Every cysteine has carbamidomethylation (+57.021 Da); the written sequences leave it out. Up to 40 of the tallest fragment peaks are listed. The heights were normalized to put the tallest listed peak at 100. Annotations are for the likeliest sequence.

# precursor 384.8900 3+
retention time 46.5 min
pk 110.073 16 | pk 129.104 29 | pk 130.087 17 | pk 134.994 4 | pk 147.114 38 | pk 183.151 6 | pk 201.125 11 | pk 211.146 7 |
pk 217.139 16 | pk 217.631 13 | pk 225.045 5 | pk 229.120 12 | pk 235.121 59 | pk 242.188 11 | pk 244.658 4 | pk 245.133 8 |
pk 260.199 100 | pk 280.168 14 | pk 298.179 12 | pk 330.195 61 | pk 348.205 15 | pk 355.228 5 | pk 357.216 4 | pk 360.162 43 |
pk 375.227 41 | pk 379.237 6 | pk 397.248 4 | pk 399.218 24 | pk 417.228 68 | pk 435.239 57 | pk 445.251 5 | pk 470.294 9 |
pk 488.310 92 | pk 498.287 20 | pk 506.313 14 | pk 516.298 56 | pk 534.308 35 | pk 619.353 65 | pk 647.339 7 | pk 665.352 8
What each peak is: y(1) +K = 147.114; y(2) +L = 260.199; y(3) +D = 375.227; y(4) +L = 488.310; y(4)^2 = 244.658; y(5) +M = 619.353; b(2) +HP = 235.121; b(3) +L = 348.205; b(4) +S = 435.239; b(5) +V = 534.308; b(6) +M = 665.352; y(1)-18 = 129.104; y(1)-17 = 130.087; y(2)-18 = 242.188; y(3)-18 = 357.216; b(3)-18 = 330.195; b(4)-18 = 417.228; b(5)-18 = 516.298; b(6)-18 = 647.339; a(5) = 506.313; internal PL-28 = 183.151; internal LS = 201.125; internal PL = 211.146; internal ML-28 = 217.139; internal LD = 229.120; internal ML = 245.133; internal PLS-18 = 280.168; internal PLS = 298.179; internal MLD = 360.162; internal PLSV = 397.248; H immonium = 110.073
Candidate: HPLSVMLDLK (prob. 99%)
Modified residues: none | Chemical formula: C52H89N13O14S | Error: +9.4 ppm | Bonds covered: 8 of 9 | Protein's organism: Homo sapiens | Observed mass: 1151.648 Da | Order taken from the database: H1-P2

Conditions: Biological source: Homo sapiens. Digestion enzyme: trypsin. Fragmented by HCD.